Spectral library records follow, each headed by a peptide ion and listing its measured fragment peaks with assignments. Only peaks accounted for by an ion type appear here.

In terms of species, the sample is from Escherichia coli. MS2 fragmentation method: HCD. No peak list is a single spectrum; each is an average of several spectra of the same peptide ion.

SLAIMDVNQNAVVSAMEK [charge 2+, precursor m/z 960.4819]
147.113 7 y1
173.128 30 a2
201.123 59 b2
254.150 5 b3-H2O
258.145 7 y2-H2O
272.160 100 b3
276.155 7 y2
357.249 14 a4
360.158 7 internal IMD
385.244 20 b4
407.195 12 y3
431.196 6 internal AIMD
478.232 8 y4
565.265 38 y5
631.311 4 b6
664.332 27 y6
763.400 12 y7
834.438 9 y8
948.480 14 y9
1076.537 7 y10
1190.583 30 y11
1289.644 9 y12
1404.675 24 y13
1535.717 24 y14
Assignment confidence: 99%

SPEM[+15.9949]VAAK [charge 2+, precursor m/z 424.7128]
102.055 32 imm(E)
129.102 100 y1-H2O
130.087 52 y1-NH3
147.113 78 y1
157.098 65 a2
185.092 31 b2
201.124 12 y2-NH3
218.150 36 y2
289.187 34 y3
314.137 12 b3
318.150 12 internal M[+15.9949]VA
349.198 43 y7-CH4SO^2
358.146 15 internal EM[+15.9949]V-H2O
374.138 29 internal PEM[+15.9949]
376.154 13 internal EM[+15.9949]V
381.197 44 y7^2
388.255 20 y4
471.293 27 y5-CH4SO
473.206 18 internal PEM[+15.9949]V
535.294 17 y5
600.336 47 y6-CH4SO
664.333 38 y6
Assignment confidence: 99%

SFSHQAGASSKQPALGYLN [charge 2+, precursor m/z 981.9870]
136.076 76 imm(Y)
141.102 38 internal PA-CO
169.097 84 internal PA
193.097 20 internal GY-CO
197.103 32 internal SH-CO
207.113 31 a2
216.134 15 internal SK
221.092 28 internal GY
225.098 46 internal SH
226.118 15 internal QP
229.118 13 y2-NH3
235.108 15 b2
246.145 40 y2
249.160 28 internal YL-CO
266.125 41 internal HQ
277.154 17 internal YL
282.181 36 internal PAL
339.203 27 internal PALG
353.157 33 internal SHQ
424.194 9 internal SHQA
431.202 47 a4
441.188 33 b4-H2O
459.198 55 b4
569.246 13 b5-H2O
579.313 9 y5
587.258 100 b5
608.790 10 b12^2
615.351 21 internal PALGYL
640.284 15 b6-H2O
658.294 59 b6
715.315 26 b7
730.377 14 y7-NH3
747.404 51 y7
758.362 11 a8
786.352 47 b8
855.373 15 b9-H2O
873.383 22 b9
942.405 15 b10-H2O
960.418 14 b10
1088.511 19 b11
1198.559 27 b12-H2O
1216.568 22 b12
Assignment confidence: 99%